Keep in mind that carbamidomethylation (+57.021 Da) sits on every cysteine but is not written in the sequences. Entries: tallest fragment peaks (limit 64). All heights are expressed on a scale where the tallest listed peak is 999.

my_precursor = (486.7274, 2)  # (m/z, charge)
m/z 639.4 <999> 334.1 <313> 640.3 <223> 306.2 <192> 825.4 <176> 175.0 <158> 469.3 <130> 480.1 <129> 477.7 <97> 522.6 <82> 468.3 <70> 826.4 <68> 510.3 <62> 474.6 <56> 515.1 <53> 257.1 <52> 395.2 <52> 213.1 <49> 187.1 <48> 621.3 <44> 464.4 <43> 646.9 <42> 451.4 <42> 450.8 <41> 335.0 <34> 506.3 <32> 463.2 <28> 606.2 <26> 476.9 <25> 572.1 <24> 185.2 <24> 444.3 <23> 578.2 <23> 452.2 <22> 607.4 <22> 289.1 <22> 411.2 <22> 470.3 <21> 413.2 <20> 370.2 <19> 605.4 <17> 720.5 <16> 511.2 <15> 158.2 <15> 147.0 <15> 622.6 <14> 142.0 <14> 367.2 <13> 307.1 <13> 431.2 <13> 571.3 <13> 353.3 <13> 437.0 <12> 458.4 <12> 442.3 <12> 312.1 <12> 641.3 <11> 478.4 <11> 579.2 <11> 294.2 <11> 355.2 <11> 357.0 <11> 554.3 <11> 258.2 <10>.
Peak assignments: 395.2 -> y3, 510.3 -> y4, 639.4 -> y5, 825.4 -> y6, 334.1 -> b2, 463.2 -> b3, 578.2 -> b4, 621.3 -> y5-H2O, 306.2 -> a2, 477.7 -> precursor-H2O 2+, 511.2 -> y4 isotope, 579.2 -> b4 isotope, 640.3 -> y5 isotope
Match: FWEDTFK [0.99]
Formula: C48H61N9O13
Precursor error: +1.4 ppm
Share of listed intensity explained: 57%
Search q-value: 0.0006
Organism: Thermaerobacillus caldiproteolyticus
Measured neutral mass: 971.440 Da
Stretches of unproven order: T5-K7

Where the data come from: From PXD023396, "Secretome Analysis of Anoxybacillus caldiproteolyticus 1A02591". The sample was sourced from Thermaerobacillus caldiproteolyticus. Secreted proteases of a thermophilic deep-sea hydrothermal vent bacterium were surveyed to understand its role in organic nitrogen degradation. The strain was grown in casein medium and the culture supernatant proteome was analysed in a single run. Culture supernatant after 12 h at 55°C in casein medium; proteins precipitated with TCA/acetone, denatured in guanidine-HCl, reduced, alkylated, trypsin digested, ZipTip C18 desalted; LC-MS/MS on LTQ Orbitrap Elite. Conditions of this sample: strain: 1A02591; material: culture supernatant (secretome); medium: casein medium (0.3% casein, 0.2% yeast extract, artificial seawater, pH 7.5); time: 12 h growth at 55°C; extract: TCA/acetone precipitated proteins, trypsin digest; genome: JAEILW000000000. enzyme=trypsin. Fragmentation: CID; instrument: LTQ Orbitrap Elite. Fragments were measured at unit resolution, so match them within 0.5 m/z.